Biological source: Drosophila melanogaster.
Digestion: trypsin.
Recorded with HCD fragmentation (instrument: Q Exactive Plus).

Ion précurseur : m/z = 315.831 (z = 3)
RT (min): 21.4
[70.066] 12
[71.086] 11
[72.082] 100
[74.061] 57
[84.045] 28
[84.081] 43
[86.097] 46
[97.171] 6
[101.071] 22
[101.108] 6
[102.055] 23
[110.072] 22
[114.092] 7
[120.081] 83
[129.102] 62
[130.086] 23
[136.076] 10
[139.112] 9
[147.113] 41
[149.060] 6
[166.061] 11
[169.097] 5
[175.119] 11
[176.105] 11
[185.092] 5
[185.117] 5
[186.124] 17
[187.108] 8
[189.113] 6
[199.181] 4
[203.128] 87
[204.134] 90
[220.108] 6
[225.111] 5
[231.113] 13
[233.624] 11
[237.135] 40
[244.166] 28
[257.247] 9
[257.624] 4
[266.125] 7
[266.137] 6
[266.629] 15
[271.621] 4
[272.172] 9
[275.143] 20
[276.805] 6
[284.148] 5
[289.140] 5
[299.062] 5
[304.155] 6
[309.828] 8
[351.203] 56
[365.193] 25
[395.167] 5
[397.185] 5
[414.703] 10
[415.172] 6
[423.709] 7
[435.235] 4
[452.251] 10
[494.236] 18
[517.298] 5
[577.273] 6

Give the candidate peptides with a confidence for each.
VHQETFGK, probability 99%

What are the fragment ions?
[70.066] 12 n/a
[71.086] 11 n/a
[72.082] 100 immonium V
[74.061] 57 y1 2+
[84.045] 28 immonium E-H2O
[84.081] 43 immonium K-NH3
[86.097] 46 n/a
[97.171] 6 n/a
[101.071] 22 immonium Q
[101.108] 6 immonium K
[102.055] 23 immonium E
[110.072] 22 immonium H
[114.092] 7 n/a
[120.081] 83 immonium F
[129.102] 62 y1-H2O
[130.086] 23 y1-NH3
[136.076] 10 n/a
[139.112] 9 n/a
[147.113] 41 y1
[149.060] 6 n/a
[166.061] 11 n/a
[169.097] 5 n/a
[175.119] 11 n/a
[176.105] 11 y3 2+
[185.092] 5 n/a
[185.117] 5 n/a
[186.124] 17 y2-H2O
[187.108] 8 y2-NH3
[189.113] 6 n/a
[199.181] 4 n/a
[203.128] 87 n/a
[204.134] 90 y2
[220.108] 6 n/a
[225.111] 5 n/a
[231.113] 13 n/a
[233.624] 11 n/a
[237.135] 40 b2
[244.166] 28 n/a
[257.247] 9 n/a
[257.624] 4 n/a
[266.125] 7 int HQ
[266.137] 6 n/a
[266.629] 15 n/a
[271.621] 4 n/a
[272.172] 9 n/a
[275.143] 20 n/a
[276.805] 6 n/a
[284.148] 5 n/a
[289.140] 5 b5-H2O 2+
[299.062] 5 n/a
[304.155] 6 n/a
[309.828] 8 p-H2O 3+
[351.203] 56 y3
[365.193] 25 b3
[395.167] 5 int HQE
[397.185] 5 n/a
[414.703] 10 y7-H2O 2+
[415.172] 6 n/a
[423.709] 7 y7 2+
[435.235] 4 n/a
[452.251] 10 y4
[494.236] 18 b4
[517.298] 5 n/a
[577.273] 6 b5-H2O

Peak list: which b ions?
b2, b3 and b4.

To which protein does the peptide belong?
Splicing factor 3B subunit 3 (Sf3b3, Q9W0M7), residues 102 to 109.

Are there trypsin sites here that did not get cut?
No, none.

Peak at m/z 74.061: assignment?
The ion y1 2+ gives the peak at m/z 74.061; it corresponds to the last residue (K), charge 2+.